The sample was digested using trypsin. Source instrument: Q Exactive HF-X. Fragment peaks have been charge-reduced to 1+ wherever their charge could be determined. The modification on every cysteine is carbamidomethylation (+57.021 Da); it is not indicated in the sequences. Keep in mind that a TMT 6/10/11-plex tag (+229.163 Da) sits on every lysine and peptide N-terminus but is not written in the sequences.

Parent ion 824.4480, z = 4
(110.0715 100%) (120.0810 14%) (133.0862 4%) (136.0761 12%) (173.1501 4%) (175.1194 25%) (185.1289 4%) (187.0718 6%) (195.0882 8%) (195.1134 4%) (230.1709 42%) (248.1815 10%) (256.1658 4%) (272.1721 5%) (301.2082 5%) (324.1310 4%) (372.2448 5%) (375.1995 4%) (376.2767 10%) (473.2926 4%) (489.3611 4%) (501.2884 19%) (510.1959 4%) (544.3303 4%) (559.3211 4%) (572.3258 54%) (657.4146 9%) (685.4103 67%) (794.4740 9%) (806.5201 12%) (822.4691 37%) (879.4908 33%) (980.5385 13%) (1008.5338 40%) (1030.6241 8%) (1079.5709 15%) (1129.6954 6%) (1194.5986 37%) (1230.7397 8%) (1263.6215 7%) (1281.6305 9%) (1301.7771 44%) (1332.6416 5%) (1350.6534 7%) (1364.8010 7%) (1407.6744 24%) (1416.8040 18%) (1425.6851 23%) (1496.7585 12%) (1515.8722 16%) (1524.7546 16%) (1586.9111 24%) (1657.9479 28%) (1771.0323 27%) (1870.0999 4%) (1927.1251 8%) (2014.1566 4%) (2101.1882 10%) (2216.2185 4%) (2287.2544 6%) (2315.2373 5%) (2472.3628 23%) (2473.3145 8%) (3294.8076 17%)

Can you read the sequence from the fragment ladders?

From precursor m/z 824.4480 and charge 4+, the neutral mass comes to 3293.763 Da.

y-ion series, C-terminus onward, starting at 19.018 (water plus a proton):
y1 175.1194: +156.1016 = R
y3 375.1995: +200.0801 = maybe A + E; order not shown
y5 559.3211: +184.1216 = maybe A + L/I; order not shown
y7 1030.6241: +471.3030 = maybe K(+229.16) + N; order not shown
y8 1129.6954: +99.0713 = V
y9 1230.7397: +101.0443 = T
y10 1301.7771: +71.0374 = A
y11 1416.8040: +115.0269 = D
y12 1515.8722: +99.0682 = V
y13 1586.9111: +71.0389 = A
y14 1657.9479: +71.0368 = A
y15 1771.0323: +113.0844 = L/I
y16 1870.0999: +99.0676 = V
y17 1927.1251: +57.0252 = G
y18 2014.1566: +87.0315 = S
y19 2101.1882: +87.0316 = S
y20 2216.2185: +115.0303 = D
y21 2287.2544: +71.0359 = A
y(n) 2473.3145: +186.0601 = maybe W, or A + D, or E + G; order not shown
Subtracting the last y ion from MH+: 821.46 = a stretch that the mass alone does not identify

Reading from the N-terminal end, the b series starts at a proton (1.007):
b1 301.2082: +300.2009 = A with the terminal +229.16
b2 372.2448: +71.0366 = A
b3 501.2884: +129.0436 = E
b4 572.3258: +71.0374 = A
b5 685.4103: +113.0845 = L/I
b6 822.4691: +137.0588 = H
b7 879.4908: +57.0217 = G
b8 1008.5338: +129.0430 = E
b9 1079.5709: +71.0371 = A
b10 1194.5986: +115.0277 = D
b11 1281.6305: +87.0319 = S
b13 1425.6851: +144.0546 = maybe G + S; order not shown
b14 1524.7546: +99.0695 = V

These singly charged ions give only part of the sequence: AAEALHGEADSSGVLAAVDATV{471.3030}{184.1216}{200.0801}R. L stands for leucine or isoleucine, which have the same mass.

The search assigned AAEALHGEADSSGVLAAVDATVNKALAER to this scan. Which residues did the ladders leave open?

471.3030: NK(+229.16), 471.301 by calculation
184.1216: AL, 184.121 by calculation
200.0801: AE, 200.080 by calculation
Total: 3293.762 Da calculated, 3293.763 Da from the precursor.

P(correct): 0.99
Marked peaks:
- imm. H, 110.0715
- y1, 175.1194
- internal-AL, 185.1289
- internal-GE, 187.0718
- internal-HG, 195.0882
- whole tag, 230.1709
- internal-LAA, 256.1658
- b1, 301.2082
- internal-HGE, 324.1310
- b2, 372.2448
- y3, 375.1995
- a3, 473.2926
- b3, 501.2884
- a4, 544.3303
- y5, 559.3211
- b4, 572.3258
- a5, 657.4146
- b5, 685.4103
- a6, 794.4740
- b6, 822.4691
- b7, 879.4908
- a8, 980.5385
- b8, 1008.5338
- y7, 1030.6241
- b9, 1079.5709
- y8, 1129.6954
- b10, 1194.5986
- y9, 1230.7397
- b11-H2O, 1263.6215
- b11, 1281.6305
- y10, 1301.7771
- b12-H2O, 1350.6534
- b13-H2O, 1407.6744
- y11, 1416.8040
- b13, 1425.6851
- a14, 1496.7585
- y12, 1515.8722
- b14, 1524.7546
- y13, 1586.9111
- y14, 1657.9479
- y15, 1771.0323
- y16, 1870.0999
- y17, 1927.1251
- y18, 2014.1566
- y19, 2101.1882
- y20, 2216.2185
- y21, 2287.2544
- y23, 2473.3145